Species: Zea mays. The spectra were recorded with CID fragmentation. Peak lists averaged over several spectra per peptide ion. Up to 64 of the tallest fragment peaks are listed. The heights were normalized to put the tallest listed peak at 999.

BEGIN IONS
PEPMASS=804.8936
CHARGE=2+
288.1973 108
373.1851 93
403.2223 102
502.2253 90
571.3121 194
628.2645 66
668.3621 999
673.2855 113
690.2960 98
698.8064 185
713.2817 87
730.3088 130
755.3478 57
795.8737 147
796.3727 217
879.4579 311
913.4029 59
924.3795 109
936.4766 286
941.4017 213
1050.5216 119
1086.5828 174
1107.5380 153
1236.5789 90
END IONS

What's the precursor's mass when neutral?
1607.773 Da = 2 × (m/z − 1.00728).

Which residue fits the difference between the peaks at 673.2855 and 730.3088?
Gap of 57.0233 observed, consistent with residue mass 57.0215 for glycine (G).

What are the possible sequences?
VLC[Carbamidomethyl]EGNGPNPPADLR [99%]

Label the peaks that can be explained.
668.3621: y6, 879.4579: y8, 936.4766: y9, 796.3727: precursor-NH3++, 941.4017: b9, 571.3121: y5, 698.8064: y13++, 1107.5380: y11, 795.8737: precursor-H2O++, 730.3088: b7, 1050.5216: y10, 673.2855: b6, 924.3795: b9-NH3, 288.1973: y2, 403.2223: y3, 690.2960: y13-NH3++, 373.1851: b3, 502.2253: b4, 1236.5789: y12, 713.2817: b7-NH3, 913.4029: a9, 755.3478: y14++

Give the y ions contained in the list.
y2, y3, y5, y6, y8, y9, y10, y11, y12, y13 and y14.

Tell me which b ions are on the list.
b3, b4, b6, b7 and b9.

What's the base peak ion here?
Peak m/z 668.3621 -> y6: the last 6 residues (PPADLR), charge 1+.

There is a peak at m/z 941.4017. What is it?
m/z: 941.4017 | Ion: b9 | Description: the first 9 residues (VLCEGNGPN), charge 1+